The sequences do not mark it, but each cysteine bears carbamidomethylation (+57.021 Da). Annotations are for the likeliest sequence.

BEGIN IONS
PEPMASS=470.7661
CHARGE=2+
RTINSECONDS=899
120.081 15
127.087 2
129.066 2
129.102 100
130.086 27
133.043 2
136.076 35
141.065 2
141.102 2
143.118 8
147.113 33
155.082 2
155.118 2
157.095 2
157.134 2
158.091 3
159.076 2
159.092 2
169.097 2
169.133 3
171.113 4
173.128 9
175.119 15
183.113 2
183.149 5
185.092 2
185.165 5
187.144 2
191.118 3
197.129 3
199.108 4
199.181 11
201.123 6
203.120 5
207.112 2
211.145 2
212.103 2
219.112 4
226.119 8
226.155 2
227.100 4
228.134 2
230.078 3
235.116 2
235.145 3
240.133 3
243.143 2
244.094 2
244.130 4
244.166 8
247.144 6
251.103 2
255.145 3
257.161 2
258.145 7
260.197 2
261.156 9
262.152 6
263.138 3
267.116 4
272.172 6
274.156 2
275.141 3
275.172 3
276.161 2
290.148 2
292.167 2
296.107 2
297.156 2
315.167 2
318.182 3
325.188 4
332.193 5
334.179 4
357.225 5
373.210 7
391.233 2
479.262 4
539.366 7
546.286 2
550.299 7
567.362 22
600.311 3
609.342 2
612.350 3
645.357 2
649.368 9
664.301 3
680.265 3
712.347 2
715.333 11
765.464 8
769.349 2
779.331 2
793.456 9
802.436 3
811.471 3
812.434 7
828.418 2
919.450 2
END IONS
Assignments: 120.08 = imm F | 129.10 = y1-H2O+ | 130.09 = y1-NH3+ | 136.08 = imm Y | 147.11 = y1+ | 240.13 = y4++ | 243.14 = y2-H2O+ | 244.13 = y2-NH3+ | 261.16 = y2+ | 274.16 = b2-H2O+ | 275.14 = b2-NH3+ | 290.15 = int(AFA) | 292.17 = b2+ | 315.17 = y3-NH3+ | 318.18 = int(VAF) | 325.19 = y6++ | 332.19 = y3+ | 334.18 = int(YVA) | 391.23 = b3+ | 479.26 = y4+ | 550.30 = y5+ | 609.34 = b5+ | 649.37 = y6+ | 812.43 = y7+
Candidate sequences:
#1 KYVAFANK - almost certain
Elemental formula: C45H69N11O11 | Precursor mass error: -0.2 ppm | Residues whose order the peaks leave open: none

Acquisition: The sample was digested using trypsin. Measured on Q Exactive HF (HCD).